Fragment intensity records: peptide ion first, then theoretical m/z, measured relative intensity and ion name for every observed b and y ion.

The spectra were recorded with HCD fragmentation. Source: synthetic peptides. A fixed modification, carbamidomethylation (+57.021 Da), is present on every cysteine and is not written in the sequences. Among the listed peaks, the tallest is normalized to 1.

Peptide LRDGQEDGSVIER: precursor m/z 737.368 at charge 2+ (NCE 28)
> peak 175.12 0.46 "y1"
> peak 270.19 0.09 "b2"
> peak 304.16 0.03 "y2"
> peak 385.22 0.21 "b3"
> peak 417.25 0.04 "y3"
> peak 479.71 0.02 "b9 2+"
> peak 516.31 0.03 "y4"
> peak 660.37 1.00 "y6"
> peak 699.34 0.18 "b6"
> peak 775.39 0.15 "y7"
> peak 814.37 0.97 "b7"
> peak 904.44 0.09 "y8"
> peak 958.42 0.04 "b9"
> peak 1057.49 0.18 "b10"
> peak 1089.52 0.31 "y10"
> peak 1170.57 0.18 "b11"
> peak 1204.54 0.30 "y11"
> peak 1299.62 0.42 "b12"

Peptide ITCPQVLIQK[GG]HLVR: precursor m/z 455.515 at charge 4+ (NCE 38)
> peak 175.12 0.60 "y1"
> peak 215.14 0.16 "b2"
> peak 262.67 0.09 "y4 2+"
> peak 274.19 0.40 "y2"
> peak 375.17 0.27 "b3"
> peak 383.74 0.12 "y5 2+"
> peak 387.27 0.50 "y3"
> peak 447.77 0.12 "y6 2+"
> peak 472.22 0.04 "b4"
> peak 482.30 0.06 "y11 3+"
> peak 504.31 0.44 "y7 2+"
> peak 524.33 1.00 "y4"
> peak 560.85 0.28 "y8 2+"
> peak 600.28 0.14 "b5"
> peak 610.39 0.15 "y9 2+"
> peak 674.41 0.04 "y10 2+"
> peak 699.35 0.06 "b6"
> peak 722.94 0.10 "y11 2+"
> peak 766.47 0.73 "y5"
> peak 812.43 0.03 "b7"
> peak 894.53 0.93 "y6"
> peak 1007.61 0.44 "y7"
> peak 1120.69 0.31 "y8"
> peak 1219.76 0.15 "y9"
> peak 1347.82 0.04 "y10"

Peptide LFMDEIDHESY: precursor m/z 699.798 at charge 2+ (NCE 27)
> peak 182.08 0.17 "y1"
> peak 261.16 1.00 "b2"
> peak 269.11 0.10 "y2"
> peak 392.20 0.04 "b3"
> peak 398.16 0.01 "y3"
> peak 507.23 0.06 "b4"
> peak 535.21 0.18 "y4"
> peak 565.74 0.03 "b9 2+"
> peak 569.72 0.10 "y9 2+"
> peak 609.26 0.05 "b10 2+"
> peak 636.27 0.04 "b5"
> peak 643.26 0.07 "y10 2+"
> peak 650.24 0.22 "y5"
> peak 749.35 0.01 "b6"
> peak 763.33 0.14 "y6"
> peak 892.37 0.16 "y7"
> peak 1001.44 0.02 "b8"
> peak 1007.40 0.47 "y8"
> peak 1130.48 0.05 "b9"
> peak 1138.44 0.94 "y9"
> peak 1217.51 0.07 "b10"
> peak 1285.50 0.20 "y10"

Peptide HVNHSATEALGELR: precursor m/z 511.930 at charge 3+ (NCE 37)
> peak 175.12 0.35 "y1"
> peak 237.13 0.18 "b2"
> peak 244.62 0.62 "b4 2+"
> peak 288.14 0.71 "b5 2+"
> peak 288.20 0.80 "y2"
> peak 294.18 0.02 "y5 2+"
> peak 323.66 0.31 "b6 2+"
> peak 351.18 0.22 "b3"
> peak 374.18 0.19 "b7 2+"
> peak 417.25 0.08 "y3"
> peak 438.70 0.27 "b8 2+"
> peak 474.27 1.00 "y4"
> peak 488.24 0.25 "b4"
> peak 559.27 0.02 "b11 2+"
> peak 575.27 0.09 "b5"
> peak 587.35 0.66 "y5"
> peak 646.31 0.11 "b6"
> peak 649.33 0.01 "y12 2+"
> peak 658.39 0.89 "y6"
> peak 747.35 0.04 "b7"
> peak 787.43 0.43 "y7"
> peak 876.40 0.08 "b8"
> peak 888.48 0.46 "y8"
> peak 947.43 0.07 "b9"
> peak 959.52 0.20 "y9"
> peak 1046.55 0.11 "y10"

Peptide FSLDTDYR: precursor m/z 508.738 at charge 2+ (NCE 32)
> peak 175.12 0.09 "y1"
> peak 235.11 0.38 "b2"
> peak 338.18 1.00 "y2"
> peak 391.69 0.02 "y6 2+"
> peak 453.21 0.06 "y3"
> peak 463.22 0.03 "b4"
> peak 554.26 0.43 "y4"
> peak 669.28 0.77 "y5"
> peak 782.37 0.85 "y6"
> peak 869.40 0.75 "y7"

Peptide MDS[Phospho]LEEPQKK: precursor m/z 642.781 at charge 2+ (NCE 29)
> peak 147.11 0.35 "y1"
> peak 247.07 0.32 "b2"
> peak 275.21 0.20 "y2"
> peak 379.71 0.06 "y6 2+"
> peak 414.07 0.15 "b3"
> peak 436.25 0.08 "y7 2+"
> peak 500.32 1.00 "y4"
> peak 519.75 0.11 "y8 2+"
> peak 577.26 0.11 "y9 2+"
> peak 629.36 0.49 "y5"
> peak 656.20 0.15 "b5"
> peak 758.40 0.83 "y6"
> peak 785.24 0.09 "b6"
> peak 871.49 0.32 "y7"
> peak 1038.49 0.13 "y8"
> peak 1153.51 0.06 "y9"

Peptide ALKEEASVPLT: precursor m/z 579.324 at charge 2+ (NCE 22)
> peak 120.07 0.04 "y1"
> peak 185.13 0.02 "b2"
> peak 233.15 0.02 "y2"
> peak 330.20 1.00 "y3"
> peak 414.73 0.03 "b8 2+"
> peak 429.27 0.06 "y4"
> peak 442.27 0.01 "b4"
> peak 463.25 0.20 "b9 2+"
> peak 516.30 0.02 "y5"
> peak 519.80 0.07 "b10 2+"
> peak 571.31 0.04 "b5"
> peak 587.34 0.02 "y6"
> peak 642.35 0.07 "b6"
> peak 729.38 0.07 "b7"
> peak 828.45 0.87 "b8"
> peak 925.50 0.01 "b9"
> peak 973.52 0.04 "y9"
> peak 1038.58 0.05 "b10"

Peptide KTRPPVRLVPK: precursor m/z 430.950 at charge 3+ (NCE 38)
> peak 147.11 0.14 "y1"
> peak 244.17 0.29 "y2"
> peak 340.22 0.01 "b6 2+"
> peak 386.25 0.12 "b3"
> peak 404.77 0.04 "y7 2+"
> peak 418.27 1.00 "b7 2+"
> peak 453.30 0.07 "y8 2+"
> peak 474.81 0.40 "b8 2+"
> peak 524.34 0.36 "b9 2+"
> peak 531.35 0.01 "y9 2+"
> peak 572.87 0.07 "b10 2+"
> peak 581.87 0.33 "y10 2+"
> peak 679.42 0.03 "b6"
> peak 808.54 0.03 "y7"
> peak 905.59 0.07 "y8"

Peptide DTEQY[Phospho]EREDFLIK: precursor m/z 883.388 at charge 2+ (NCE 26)
> peak 147.11 0.55 "y1"
> peak 260.20 0.56 "y2"
> peak 373.28 0.11 "y3"
> peak 520.35 0.62 "y4"
> peak 623.72 0.09 "b9 2+"
> peak 697.25 0.17 "b10 2+"
> peak 710.83 0.31 "y10 2+"
> peak 753.79 0.39 "b11 2+"
> peak 775.35 0.16 "y11 2+"
> peak 825.87 1.00 "y12 2+"
> peak 1131.40 0.10 "b8"
> peak 1246.43 0.69 "b9"
> peak 1393.49 0.16 "b10"
> peak 1506.58 0.66 "b11"
> peak 1619.66 0.46 "b12"

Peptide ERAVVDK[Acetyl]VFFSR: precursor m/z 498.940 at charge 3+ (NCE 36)
> peak 175.12 0.15 "y1"
> peak 262.15 0.14 "y2"
> peak 278.65 0.02 "y4 2+"
> peak 357.19 0.04 "b3"
> peak 409.22 0.37 "y3"
> peak 420.73 0.01 "b7 2+"
> peak 456.26 0.14 "b4"
> peak 555.32 0.11 "b5"
> peak 556.29 1.00 "y4"
> peak 655.36 0.33 "y5"
> peak 670.35 0.53 "b6"
> peak 825.46 0.03 "y6"
> peak 840.46 0.28 "b7"
> peak 939.53 0.04 "b8"
> peak 940.49 0.05 "y7"

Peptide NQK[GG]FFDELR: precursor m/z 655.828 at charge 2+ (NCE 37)
> peak 175.12 0.28 "y1"
> peak 243.11 0.10 "b2"
> peak 288.20 0.36 "y2"
> peak 417.25 0.31 "y3"
> peak 485.25 0.08 "b3"
> peak 532.27 0.19 "y4"
> peak 534.78 0.04 "y7 2+"
> peak 679.34 0.57 "y5"
> peak 826.41 1.00 "y6"
> peak 1068.55 0.41 "y7"
> peak 1196.61 0.02 "y8"

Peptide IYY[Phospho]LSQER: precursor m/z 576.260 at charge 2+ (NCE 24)
> peak 175.12 0.07 "y1"
> peak 277.15 0.29 "b2"
> peak 304.16 0.05 "y2"
> peak 432.22 0.06 "y3"
> peak 519.25 0.25 "y4"
> peak 519.72 0.72 "y7 2+"
> peak 520.18 0.29 "b3"
> peak 632.34 0.31 "y5"
> peak 720.30 0.02 "b5"
> peak 848.36 0.01 "b6"
> peak 875.37 1.00 "y6"
> peak 977.40 0.03 "b7"
> peak 1038.43 0.29 "y7"

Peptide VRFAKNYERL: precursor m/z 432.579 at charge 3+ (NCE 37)
> peak 132.10 0.05 "y1"
> peak 202.13 0.02 "b3 2+"
> peak 256.18 0.73 "b2"
> peak 288.20 0.39 "y2"
> peak 358.71 0.10 "b6 2+"
> peak 403.25 0.44 "b3"
> peak 411.73 0.01 "y6 2+"
> peak 417.25 0.62 "y3"
> peak 474.28 0.57 "b4"
> peak 504.77 0.02 "b8 2+"
> peak 580.31 1.00 "y4"
> peak 598.83 0.01 "y9 2+"
> peak 602.38 0.52 "b5"
> peak 694.35 0.61 "y5"
> peak 716.42 0.07 "b6"
> peak 822.45 0.05 "y6"
> peak 893.48 0.01 "y7"

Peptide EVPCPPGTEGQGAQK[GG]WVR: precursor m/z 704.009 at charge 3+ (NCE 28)
> peak 175.12 0.05 "y1"
> peak 229.12 0.05 "b2"
> peak 460.27 0.03 "y3"
> peak 479.76 0.01 "y7 2+"
> peak 572.30 0.02 "y9 2+"
> peak 687.35 0.01 "y11 2+"
> peak 702.40 0.04 "y4"
> peak 715.86 0.01 "y12 2+"
> peak 764.39 0.10 "y13 2+"
> peak 812.91 1.00 "y14 2+"
> peak 830.46 0.05 "y5"
> peak 892.93 0.05 "y15 2+"
> peak 901.50 0.02 "y6"
> peak 941.45 0.12 "y16 2+"
> peak 958.52 0.04 "y7"
> peak 1624.82 0.01 "y14"